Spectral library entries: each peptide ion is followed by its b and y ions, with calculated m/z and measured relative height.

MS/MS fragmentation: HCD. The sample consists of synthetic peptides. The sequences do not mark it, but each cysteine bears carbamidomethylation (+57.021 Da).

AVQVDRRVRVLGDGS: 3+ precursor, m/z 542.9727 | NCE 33
BEGIN PEAKS
(106.050 14%) "y1"
(163.071 8%) "y2"
(171.113 14%) "b2"
(278.098 1%) "y3"
(299.171 18%) "b3"
(335.120 1%) "y4"
(398.240 4%) "b4"
(413.238 4%) "b7++"
(448.204 1%) "y5"
(462.772 1%) "b8++"
(479.775 4%) "y9++"
(513.267 12%) "b5"
(540.823 4%) "b9++"
(557.826 100%) "y10++"
(590.357 2%) "b10++"
(615.339 2%) "y11++"
(664.873 2%) "y12++"
(669.368 1%) "b6"
(675.410 5%) "b12++"
(703.373 2%) "y7"
(728.903 8%) "y13++"
(732.923 2%) "b13++"
(761.434 6%) "b14++"
(778.437 1%) "y14++"
(802.442 3%) "y8"
END PEAKS

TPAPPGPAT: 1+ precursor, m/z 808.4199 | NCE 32
BEGIN PEAKS
(199.108 3%) "b2"
(270.145 2%) "b3"
(288.155 2%) "y3"
(367.198 8%) "b4"
(442.230 14%) "y5"
(521.272 6%) "b6"
(539.282 100%) "y6"
(610.320 6%) "y7"
END PEAKS

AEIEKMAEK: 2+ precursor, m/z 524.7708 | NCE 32
BEGIN PEAKS
(147.113 40%) "y1"
(201.087 100%) "b2"
(276.155 10%) "y2"
(303.668 2%) "y5++"
(314.171 13%) "b3"
(347.193 18%) "y3"
(368.189 3%) "y6++"
(387.197 1%) "b7++"
(424.731 77%) "y7++"
(443.214 9%) "b4"
(478.233 31%) "y4"
(489.252 27%) "y8++"
(606.328 47%) "y5"
(702.349 18%) "b6"
(735.371 80%) "y6"
(773.386 8%) "b7"
(848.455 81%) "y7"
(902.429 7%) "b8"
(977.497 6%) "y8"
END PEAKS

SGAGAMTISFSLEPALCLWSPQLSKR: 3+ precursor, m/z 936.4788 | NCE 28
BEGIN PEAKS
(145.061 18%) "b2"
(175.119 23%) "y1"
(216.098 13%) "b3"
(273.119 21%) "b4"
(303.214 7%) "y2"
(344.156 78%) "b5"
(364.724 7%) "y6++"
(390.246 18%) "y3"
(408.240 5%) "y7++"
(475.197 26%) "b6"
(503.330 6%) "y4"
(557.822 7%) "y9++"
(576.245 17%) "b7"
(637.837 8%) "y10++"
(689.329 15%) "b8"
(694.379 10%) "y11++"
(728.441 77%) "y6"
(776.361 6%) "b9"
(778.424 100%) "y13++"
(815.473 90%) "y7"
(842.946 17%) "y14++"
(899.488 13%) "y15++"
(943.004 24%) "y16++"
(1001.553 65%) "y8"
(1016.538 24%) "y17++"
(1060.054 65%) "y18++"
(1114.637 35%) "y9"
(1116.596 31%) "y19++"
(1232.640 18%) "y21++"
(1252.588 10%) "b13"
(1274.667 47%) "y10"
(1387.751 14%) "y11"
(1458.789 5%) "y12"
(1555.841 92%) "y13"
(1684.884 11%) "y14"
(1797.968 4%) "y15"
END PEAKS

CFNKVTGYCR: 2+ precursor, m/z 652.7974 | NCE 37
BEGIN PEAKS
(175.119 50%) "y1"
(308.106 30%) "b2"
(422.149 15%) "b3"
(555.234 24%) "y4"
(572.782 12%) "y9++"
(656.282 100%) "y5"
(755.350 73%) "y6"
(883.445 41%) "y7"
(997.488 51%) "y8"
END PEAKS

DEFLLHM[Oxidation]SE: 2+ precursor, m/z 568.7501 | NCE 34
BEGIN PEAKS
(148.060 18%) "y1"
(235.092 5%) "y2"
(245.077 100%) "b2"
(373.181 2%) "y6++"
(382.128 14%) "y3"
(392.145 29%) "b3"
(446.715 6%) "y7++"
(505.229 4%) "b4"
(519.187 37%) "y4"
(618.313 1%) "b5"
(632.271 28%) "y5"
(745.355 21%) "y6"
(755.372 2%) "b6"
(892.423 16%) "y7"
(902.408 1%) "b7"
(989.440 1%) "b8"
END PEAKS

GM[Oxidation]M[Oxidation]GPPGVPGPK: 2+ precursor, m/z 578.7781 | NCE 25
BEGIN PEAKS
(147.113 4%) "y1"
(205.064 36%) "b2"
(244.166 5%) "y2"
(301.187 6%) "y3"
(352.100 28%) "b3"
(374.721 17%) "y8++"
(398.240 100%) "y4"
(409.121 34%) "b4"
(476.750 82%) "y10++"
(506.174 3%) "b5"
(550.267 15%) "y11++"
(554.330 7%) "y6"
(603.227 2%) "b6"
(651.382 20%) "y7"
(748.435 81%) "y8"
(759.316 49%) "b8"
(805.457 76%) "y9"
(856.369 1%) "b9"
(913.391 1%) "b10"
(952.492 48%) "y10"
(1010.443 1%) "b11"
END PEAKS

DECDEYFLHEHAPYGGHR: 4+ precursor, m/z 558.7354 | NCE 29
BEGIN PEAKS
(175.119 26%) "y1"
(245.077 64%) "b2"
(295.146 3%) "y5++"
(312.178 4%) "y2"
(343.672 93%) "y6++"
(369.199 5%) "y3"
(379.191 12%) "y7++"
(387.516 7%) "y10+++"
(405.107 21%) "b3"
(425.211 4%) "y11+++"
(426.221 39%) "y4"
(447.720 6%) "y8++"
(474.234 4%) "y12+++"
(512.241 12%) "y9++"
(528.588 14%) "y13+++"
(571.602 12%) "y14+++"
(580.771 29%) "y10++"
(589.284 28%) "y5"
(609.945 40%) "y15+++"
(637.313 29%) "y11++"
(663.288 100%) "y16+++"
(686.337 74%) "y6"
(710.847 31%) "y12++"
(757.374 14%) "y7"
(792.379 30%) "y13++"
(856.900 16%) "y14++"
(914.414 11%) "y15++"
END PEAKS

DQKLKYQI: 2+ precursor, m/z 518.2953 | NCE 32
BEGIN PEAKS
(132.102 43%) "y1"
(244.093 62%) "b2"
(260.160 16%) "y2"
(372.188 13%) "b3"
(396.753 17%) "y6++"
(423.224 17%) "y3"
(460.782 25%) "y7++"
(485.272 42%) "b4"
(551.319 43%) "y4"
(613.367 8%) "b5"
(664.403 71%) "y5"
(776.430 19%) "b6"
(792.498 100%) "y6"
END PEAKS